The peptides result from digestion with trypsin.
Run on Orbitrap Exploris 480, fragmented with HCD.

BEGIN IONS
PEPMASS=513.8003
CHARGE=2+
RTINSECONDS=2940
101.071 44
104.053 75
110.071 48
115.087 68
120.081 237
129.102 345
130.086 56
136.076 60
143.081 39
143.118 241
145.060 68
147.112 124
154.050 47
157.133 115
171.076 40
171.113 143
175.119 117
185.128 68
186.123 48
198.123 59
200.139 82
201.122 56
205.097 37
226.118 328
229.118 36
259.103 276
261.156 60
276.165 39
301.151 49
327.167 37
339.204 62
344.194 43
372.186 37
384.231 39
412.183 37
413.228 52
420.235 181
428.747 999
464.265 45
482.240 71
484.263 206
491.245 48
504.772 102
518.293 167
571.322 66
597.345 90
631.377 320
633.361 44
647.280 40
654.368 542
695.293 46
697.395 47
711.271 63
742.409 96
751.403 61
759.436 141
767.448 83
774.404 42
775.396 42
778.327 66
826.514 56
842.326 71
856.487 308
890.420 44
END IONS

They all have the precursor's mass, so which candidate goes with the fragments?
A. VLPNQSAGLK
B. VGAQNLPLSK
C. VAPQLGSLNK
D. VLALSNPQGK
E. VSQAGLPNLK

C fits best.

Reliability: high, 99%
Identified fragments:
  147.112 y1
  261.156 y2
  518.293 y5
  631.377 y6
  759.436 y7
  856.487 y8
  428.747 y8^2+
  464.265 y9^2+
  171.113 b2
  129.102 y1-18
  130.086 y1-17
  742.409 y7-17
  420.235 y8-17^2+
  143.118 a2
  339.204 internal-PQL
  372.186 internal-GSLN
  101.071 Imm-Q